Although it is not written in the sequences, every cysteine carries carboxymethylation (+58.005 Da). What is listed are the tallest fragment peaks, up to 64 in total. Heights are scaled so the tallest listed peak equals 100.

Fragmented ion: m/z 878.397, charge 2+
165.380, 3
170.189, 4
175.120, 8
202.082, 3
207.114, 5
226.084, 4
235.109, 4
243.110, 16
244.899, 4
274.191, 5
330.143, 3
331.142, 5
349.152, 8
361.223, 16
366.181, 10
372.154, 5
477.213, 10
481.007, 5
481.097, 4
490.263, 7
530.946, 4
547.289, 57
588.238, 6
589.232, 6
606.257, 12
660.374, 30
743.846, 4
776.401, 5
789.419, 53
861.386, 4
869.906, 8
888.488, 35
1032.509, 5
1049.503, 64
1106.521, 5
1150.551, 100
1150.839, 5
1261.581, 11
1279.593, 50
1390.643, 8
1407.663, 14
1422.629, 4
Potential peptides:
  FSNQETCVEIGESVR, 99%
Modified residues: only the fixed ones | Formula: C72H114N20O29S | Calculated mass: 1754.7781 Da | Matched intensity: 86% | Cleavages seen: 13 of 14 | Neutral mass: 1754.779 Da | Residues whose order the peaks leave open: F1-S2
Interpreted peaks:
165.380, 3 <?>
170.189, 4 <?>
175.120, 8 <y1+>
202.082, 3 <internal-SN>
207.114, 5 <a2+>
226.084, 4 <?>
235.109, 4 <b2+>
243.110, 16 <internal-NQ>
244.899, 4 <?>
274.191, 5 <y2+>
330.143, 3 <internal-SNQ>
331.142, 5 <b3-H2O+>
349.152, 8 <b3+>
361.223, 16 <y3+>
366.181, 10 <?>
372.154, 5 <internal-NQE>
477.213, 10 <b4+>
481.007, 5 <?>
481.097, 4 <?>
490.263, 7 <y4+>
530.946, 4 <?>
547.289, 57 <y5+>
588.238, 6 <?>
589.232, 6 <b5-NH3+>
606.257, 12 <b5+>
660.374, 30 <y6+>
743.846, 4 <?>
776.401, 5 <?>
789.419, 53 <y7+>
861.386, 4 <?>
869.906, 8 <?>
888.488, 35 <y8+>
1032.509, 5 <?>
1049.503, 64 <y9+>
1106.521, 5 <?>
1150.551, 100 <y10+>
1150.839, 5 <?>
1261.581, 11 <y11-H2O+>
1279.593, 50 <y11+>
1390.643, 8 <y12-NH3+>
1407.663, 14 <y12+>
1422.629, 4 <?>

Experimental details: The biological material was derived from Mus musculus. The sample: material: CD4+ T cells. The digest was prepared with trypsin. The instrument used was Orbitrap Fusion.